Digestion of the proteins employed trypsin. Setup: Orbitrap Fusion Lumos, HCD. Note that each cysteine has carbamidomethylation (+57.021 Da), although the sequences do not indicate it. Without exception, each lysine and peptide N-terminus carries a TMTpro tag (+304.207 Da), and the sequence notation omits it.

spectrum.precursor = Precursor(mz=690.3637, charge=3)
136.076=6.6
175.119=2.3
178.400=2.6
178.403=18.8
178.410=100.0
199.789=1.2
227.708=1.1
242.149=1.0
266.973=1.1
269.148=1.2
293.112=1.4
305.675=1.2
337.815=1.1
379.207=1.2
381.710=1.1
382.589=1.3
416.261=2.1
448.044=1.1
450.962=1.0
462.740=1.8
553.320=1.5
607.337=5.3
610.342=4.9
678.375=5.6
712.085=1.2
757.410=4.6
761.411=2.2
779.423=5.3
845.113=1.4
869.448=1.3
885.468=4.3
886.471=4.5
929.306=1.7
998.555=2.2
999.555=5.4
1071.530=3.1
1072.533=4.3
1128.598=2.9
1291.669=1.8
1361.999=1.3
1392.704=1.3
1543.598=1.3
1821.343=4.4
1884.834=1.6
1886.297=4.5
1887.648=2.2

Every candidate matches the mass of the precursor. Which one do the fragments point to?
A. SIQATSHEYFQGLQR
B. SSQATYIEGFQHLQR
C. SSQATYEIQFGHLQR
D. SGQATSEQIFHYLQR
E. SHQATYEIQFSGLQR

Selected: C, SSQATYEIQFGHLQR.

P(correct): 99%
Ion assignments: 136.076: imm Y; 678.375: b4; 779.423: b5; 607.337: b3; 610.342: y5; 757.410: y6; 886.471: y7 13C; 885.468: y7; 1071.530: b7; 175.119: y1; 998.555: y8; 761.411: b5-H2O; 416.261: y3; 553.320: y4; 305.675: y5^2+; 379.207: y6^2+